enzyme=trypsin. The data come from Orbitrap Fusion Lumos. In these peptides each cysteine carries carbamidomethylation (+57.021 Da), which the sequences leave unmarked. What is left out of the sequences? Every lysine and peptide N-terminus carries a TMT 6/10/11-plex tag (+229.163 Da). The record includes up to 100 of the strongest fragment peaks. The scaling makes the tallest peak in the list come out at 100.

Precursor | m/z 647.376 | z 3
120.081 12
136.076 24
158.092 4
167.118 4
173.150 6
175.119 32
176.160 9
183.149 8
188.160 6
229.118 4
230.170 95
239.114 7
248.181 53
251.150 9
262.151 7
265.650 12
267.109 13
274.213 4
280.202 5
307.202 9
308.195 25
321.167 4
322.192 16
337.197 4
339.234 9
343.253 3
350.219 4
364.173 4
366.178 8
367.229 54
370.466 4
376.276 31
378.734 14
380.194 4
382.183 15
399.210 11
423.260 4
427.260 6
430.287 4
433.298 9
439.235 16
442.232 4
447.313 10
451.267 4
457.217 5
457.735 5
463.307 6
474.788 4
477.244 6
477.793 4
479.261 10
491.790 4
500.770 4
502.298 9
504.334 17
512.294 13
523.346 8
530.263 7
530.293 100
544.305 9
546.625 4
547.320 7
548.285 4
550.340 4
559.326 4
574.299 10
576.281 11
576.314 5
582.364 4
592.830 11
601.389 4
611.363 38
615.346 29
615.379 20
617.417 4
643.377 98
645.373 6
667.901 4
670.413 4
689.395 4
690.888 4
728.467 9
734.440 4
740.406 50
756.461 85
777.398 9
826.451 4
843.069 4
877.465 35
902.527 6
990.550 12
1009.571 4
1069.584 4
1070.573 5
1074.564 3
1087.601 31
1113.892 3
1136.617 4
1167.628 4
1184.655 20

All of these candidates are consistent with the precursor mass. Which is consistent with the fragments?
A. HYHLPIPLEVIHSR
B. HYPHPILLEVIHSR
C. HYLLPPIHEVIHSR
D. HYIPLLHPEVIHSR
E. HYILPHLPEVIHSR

Answer: C
Ion matches (b and y): 9 for A, 9 for B, 21 for C, 14 for D and 18 for E.

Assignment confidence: almost certain
Fragment annotation: 175.119 y1, 262.151 y2, 399.210 y3, 512.294 y4, 611.363 y5, 740.406 y6, 877.465 y7, 439.235 y7^2+, 990.550 y8, 1087.601 y9, 544.305 y9^2+, 1184.655 y10, 592.830 y10^2+, 367.229 b1, 530.293 b2, 265.650 b2^2+, 643.377 b3, 322.192 b3^2+, 756.461 b4, 378.734 b4^2+, 427.260 b5^2+, 158.092 y1-NH3, 382.183 y3-NH3, 1069.584 y9-H2O, 1070.573 y9-NH3, 1167.628 y10-NH3, 339.234 a1, 502.298 a2, 615.379 a3, 728.467 a4, 229.118 internal EV, 239.114 internal HE-CO, 251.150 internal IH, 267.109 internal HE, 308.195 internal LPP, 350.219 internal VIH, 366.178 internal HEV, 380.194 internal IHE, 477.244 internal PIHE, 479.261 internal IHEV, 574.299 internal PPIHE, 576.314 internal PIHEV, 689.395 internal PIHEVI, 136.076 immonium Y, 230.170 intact tag